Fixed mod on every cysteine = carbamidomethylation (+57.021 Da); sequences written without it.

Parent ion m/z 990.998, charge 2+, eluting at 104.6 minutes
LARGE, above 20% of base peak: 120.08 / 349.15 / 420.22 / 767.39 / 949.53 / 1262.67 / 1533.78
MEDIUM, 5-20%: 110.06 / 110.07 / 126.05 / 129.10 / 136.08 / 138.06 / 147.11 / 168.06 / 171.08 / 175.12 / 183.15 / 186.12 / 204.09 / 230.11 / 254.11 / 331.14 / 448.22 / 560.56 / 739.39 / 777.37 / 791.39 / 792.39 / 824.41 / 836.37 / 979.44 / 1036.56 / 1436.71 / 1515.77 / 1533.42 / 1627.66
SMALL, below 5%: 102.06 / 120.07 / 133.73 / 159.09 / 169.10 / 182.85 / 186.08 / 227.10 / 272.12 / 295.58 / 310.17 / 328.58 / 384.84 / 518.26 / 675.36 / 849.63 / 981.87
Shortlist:
1. FSNVPSSPESPIGGTITYK [0.99]
Mods: none; Explained intensity: 65%; Bond coverage: 9 of 18; Protein: Adhesion G protein-coupled receptor F5 (ADGRF5, Q8IZF2); Taxon: Homo sapiens; Order taken from the database: F1-N3, P8-E9, P11-I12, G13-T17
Matched peaks:
1533.78  y15
349.15  b3
120.08  imm. F
1262.67  y12
420.22  a4
949.53  y9
767.39  y15(2+)
448.22  b4
136.08  imm. Y
739.39  y7
1036.56  y10
331.14  b3-18
129.10  y1-18
1515.77  y15-18
147.11  y1
1436.71  y14
254.11  internal-PSS-18
227.10  internal-PE
272.12  internal-PSS
310.17  y2
102.06  imm. E

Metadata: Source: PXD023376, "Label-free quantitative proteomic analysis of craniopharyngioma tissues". The sample was sourced from Homo sapiens. Frozen tumor tissue digested with trypsin; label-free nanoLC-MS/MS on Ultimate 3000 RSLC with EASY-Spray C18 50 cm column coupled to Q Exactive Plus, data-dependent top-15 HCD acquisition. The protease used was trypsin. Instrument: Q Exactive Plus (fragmentation by HCD).